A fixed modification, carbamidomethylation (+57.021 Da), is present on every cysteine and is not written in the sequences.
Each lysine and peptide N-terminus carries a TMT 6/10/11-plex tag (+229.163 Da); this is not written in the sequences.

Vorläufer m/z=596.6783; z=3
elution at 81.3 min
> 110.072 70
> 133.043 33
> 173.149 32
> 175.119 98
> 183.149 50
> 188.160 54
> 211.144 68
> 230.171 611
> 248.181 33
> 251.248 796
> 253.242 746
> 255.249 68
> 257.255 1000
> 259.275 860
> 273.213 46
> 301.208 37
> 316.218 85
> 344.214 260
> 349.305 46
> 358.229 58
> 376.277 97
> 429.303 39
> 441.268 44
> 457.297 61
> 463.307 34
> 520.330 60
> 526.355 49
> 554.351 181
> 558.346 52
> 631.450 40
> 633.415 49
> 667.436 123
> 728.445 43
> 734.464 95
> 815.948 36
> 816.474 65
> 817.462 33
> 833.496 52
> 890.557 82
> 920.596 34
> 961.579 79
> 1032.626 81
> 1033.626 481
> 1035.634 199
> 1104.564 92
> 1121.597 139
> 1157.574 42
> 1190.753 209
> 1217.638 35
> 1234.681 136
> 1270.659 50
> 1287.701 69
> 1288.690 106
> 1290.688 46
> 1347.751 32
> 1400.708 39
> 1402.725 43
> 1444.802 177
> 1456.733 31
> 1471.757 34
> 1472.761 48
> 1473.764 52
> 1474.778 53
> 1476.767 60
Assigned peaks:
133.043: imm C(cam)
175.119: y(1)
230.171: whole tag
316.218: a(1)
344.214: b(1)
441.268: b(2)
526.355: a(3)
554.351: b(3)
631.450: y(3)
667.436: b(4)
816.474: y(5)-NH3
833.496: y(5)
1104.564: y(7)-NH3
1121.597: y(7)
1157.574: b(8)
1217.638: y(8)-NH3
1234.681: y(8)
1347.751: y(9)
1444.802: y(10)
Assignment: NPLICQSDVKR
Estimated confidence: almost certain, 99%
Modified residues: only the fixed ones | Elemental formula: C71[13C]8H136N20[15N]2O22S | Calculated monoisotopic mass: 1787.0129 Da | Error: +0.1 ppm | Bonds covered: 7 of 10 | Neutral mass: 1787.013 Da | Residues the ladder does not order: C5-Q6, S7-D8, V9-K10

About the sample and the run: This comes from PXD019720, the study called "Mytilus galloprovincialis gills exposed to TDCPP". Species of origin: Mytilus galloprovincialis. The enzyme used for digestion was trypsin. Measured on LTQ Orbitrap Elite.